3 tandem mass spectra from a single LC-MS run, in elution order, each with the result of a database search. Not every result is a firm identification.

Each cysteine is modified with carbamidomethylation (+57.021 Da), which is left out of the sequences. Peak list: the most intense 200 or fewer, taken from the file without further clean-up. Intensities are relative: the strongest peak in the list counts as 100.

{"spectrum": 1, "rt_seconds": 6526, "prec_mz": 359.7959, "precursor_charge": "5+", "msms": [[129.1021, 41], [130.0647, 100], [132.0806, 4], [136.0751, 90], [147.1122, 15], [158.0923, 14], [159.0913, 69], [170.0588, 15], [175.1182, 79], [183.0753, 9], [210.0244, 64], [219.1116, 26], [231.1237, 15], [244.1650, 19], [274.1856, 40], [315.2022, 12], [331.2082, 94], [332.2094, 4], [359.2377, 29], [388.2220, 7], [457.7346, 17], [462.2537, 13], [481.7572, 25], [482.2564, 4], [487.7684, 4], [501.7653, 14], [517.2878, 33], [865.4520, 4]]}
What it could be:
- AQGFKHPVHLYWGVR, 0.90
Elemental formula: C86H123N25O18 | Intensity explained: 52% | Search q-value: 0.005 | Measured neutral mass: 1793.943 Da
Annotated peaks: 136.0751 -> immonium Y | 158.0923 -> y(1)-NH3 | 159.0913 -> immonium W | 175.1182 -> y(1) | 183.0753 -> b(2)-NH3 | 274.1856 -> y(2) | 331.2082 -> y(3) | 332.2094 -> y(3) isotope | 501.7653 -> b(9)++ | 517.2878 -> y(4) | 865.4520 -> b(8)

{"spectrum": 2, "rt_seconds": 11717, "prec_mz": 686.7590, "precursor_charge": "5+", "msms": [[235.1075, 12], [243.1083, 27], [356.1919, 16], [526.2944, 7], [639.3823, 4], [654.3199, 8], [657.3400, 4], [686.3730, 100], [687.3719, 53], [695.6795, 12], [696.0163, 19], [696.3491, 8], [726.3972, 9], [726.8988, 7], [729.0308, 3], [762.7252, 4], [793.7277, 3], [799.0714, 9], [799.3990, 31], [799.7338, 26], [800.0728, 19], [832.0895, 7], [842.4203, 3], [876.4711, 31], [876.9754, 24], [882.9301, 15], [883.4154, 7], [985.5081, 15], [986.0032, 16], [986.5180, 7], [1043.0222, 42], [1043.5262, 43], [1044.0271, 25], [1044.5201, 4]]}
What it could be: unidentified
Measured neutral mass: 3428.759 Da

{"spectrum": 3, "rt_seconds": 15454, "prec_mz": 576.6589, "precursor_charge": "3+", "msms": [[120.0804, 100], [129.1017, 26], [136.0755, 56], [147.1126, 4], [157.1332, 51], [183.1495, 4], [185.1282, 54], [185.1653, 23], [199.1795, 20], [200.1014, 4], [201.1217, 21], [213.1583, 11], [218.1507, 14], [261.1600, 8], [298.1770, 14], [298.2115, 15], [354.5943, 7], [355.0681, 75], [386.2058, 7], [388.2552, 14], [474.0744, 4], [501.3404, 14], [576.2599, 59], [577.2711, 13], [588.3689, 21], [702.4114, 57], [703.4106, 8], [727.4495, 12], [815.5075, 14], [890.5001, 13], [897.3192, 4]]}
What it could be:
- AILVEAADELNSLAVAK as its M+1 isotope, 0.90
Elemental formula: C76H131N19O26 | Intensity explained: 47% | Measured neutral mass: 1726.955 Da (M+1 peak)
Annotated peaks: 129.1017 -> y(1)-H2O | 147.1126 -> y(1) | 157.1332 -> a(2) | 185.1282 -> b(2) | 185.1653 -> LV-CO internal | 201.1217 -> y(2)-NH3 | 213.1583 -> LV internal | 218.1507 -> y(2) | 298.2115 -> b(3) | 386.2058 -> NSLA internal | 388.2552 -> y(4) | 501.3404 -> y(5) | 588.3689 -> y(6) | 702.4114 -> y(7) | 703.4106 -> y(7) isotope | 815.5075 -> y(8)

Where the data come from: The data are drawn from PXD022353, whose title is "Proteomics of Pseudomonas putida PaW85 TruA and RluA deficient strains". The analysed material came from Pseudomonas putida KT2440. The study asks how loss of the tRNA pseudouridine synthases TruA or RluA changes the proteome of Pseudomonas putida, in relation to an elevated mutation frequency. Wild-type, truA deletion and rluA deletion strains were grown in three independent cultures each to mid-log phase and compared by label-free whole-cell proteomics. The sample: strain: PaW85 (KT2440 isogenic); material: whole cells; genotype: rluA deletion; medium: M9 glucose + casamino acids; time: mid-log phase. The protein sample was treated with trypsin for digestion. Source instrument: LTQ Orbitrap XL.